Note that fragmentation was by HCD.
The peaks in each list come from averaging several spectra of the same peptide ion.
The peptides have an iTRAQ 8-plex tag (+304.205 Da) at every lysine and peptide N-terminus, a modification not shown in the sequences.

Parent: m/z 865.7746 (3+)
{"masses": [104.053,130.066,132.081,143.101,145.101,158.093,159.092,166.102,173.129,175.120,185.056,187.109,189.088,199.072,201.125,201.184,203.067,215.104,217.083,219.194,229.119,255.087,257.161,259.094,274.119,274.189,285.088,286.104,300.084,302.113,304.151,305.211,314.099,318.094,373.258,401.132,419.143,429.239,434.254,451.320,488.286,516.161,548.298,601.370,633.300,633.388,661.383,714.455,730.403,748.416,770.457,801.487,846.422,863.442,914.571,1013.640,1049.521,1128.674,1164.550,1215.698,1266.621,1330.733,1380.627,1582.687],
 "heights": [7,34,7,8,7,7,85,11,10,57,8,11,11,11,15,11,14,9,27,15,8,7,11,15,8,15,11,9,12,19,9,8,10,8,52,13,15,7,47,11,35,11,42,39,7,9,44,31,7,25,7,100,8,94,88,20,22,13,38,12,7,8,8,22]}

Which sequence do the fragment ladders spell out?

Precursor at m/z 865.7746 and 3+, hence neutral mass 2594.302 Da.

y ladder (C-terminus first), start = water + proton (19.018):
y1 175.120: +156.102 = R
y2 274.189: +99.069 = V
y3 373.258: +99.069 = V
y4 488.286: +115.028 = D
y5 601.370: +113.084 = L/I
y6 714.455: +113.085 = L/I
y7 801.487: +87.032 = S
y8 914.571: +113.084 = L/I
y9 1013.640: +99.069 = V
y10 1128.674: +115.034 = D
y11 1215.698: +87.024 = S
y12 1330.733: +115.035 = D
Step from the last y ion to MH+: 1264.58 = residues not identified by this step

b series read N-terminus first; origin at a proton (1.007):
b1 434.254: +433.247 = E with the terminal +304.21
b2 548.298: +114.044 = N
b3 661.383: +113.085 = L/I
b4 748.416: +87.033 = S
b5 863.442: +115.026 = D
b6 1049.521: +186.079 = W
b7 1164.550: +115.029 = D
b9 1380.627: +216.077 = a gap consistent with C + L/I, or D + T, or E + S
b11 1582.687: +202.060 = a gap consistent with A + M, or C + V, or D + S

Given the precursor mass, the b ion at 1164.550 and the y ion at 1330.733 break bonds that are 101.03 apart: T

It matches ENLSDWDTDSDVLSLLDVVR, which is 2594.302 Da by calculation. The mass differences alone cannot distinguish L from I.

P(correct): 99%
Fragment ions: 801.487 -> y7, 863.442 -> b5, 914.571 -> y8, 159.092 -> imm W, 175.120 -> y1, 373.258 -> y3, 434.254 -> b1, 661.383 -> b3, 548.298 -> b2, 601.370 -> y5, 1164.550 -> b7, 488.286 -> y4, 714.455 -> y6, 217.083 -> int(DT), 748.416 -> b4, 1049.521 -> b6, 1582.687 -> b11, 1013.640 -> y9, 302.113 -> int(DW), 274.189 -> y2, 201.125 -> int(LS), 419.143 -> int(DTDS), 203.067 -> int(SD), 1128.674 -> y10, 1215.698 -> y11, 300.084 -> int(DSD-18), 199.072 -> int(DT-18), 257.161 -> y2-17, 187.109 -> int(DV-28), 189.088 -> int(DT-28), 173.129 -> int(LS-28), 215.104 -> int(DV), 633.388 -> a3, 185.056 -> int(SD-18), 274.119 -> int(DW-28), 318.094 -> int(DSD), 1330.733 -> y12, 1380.627 -> b9, 305.211 -> tag ion, 229.119 -> int(LD), 846.422 -> b5-17, 429.239 -> int(SLLD), 730.403 -> b4-18, 158.093 -> y1-17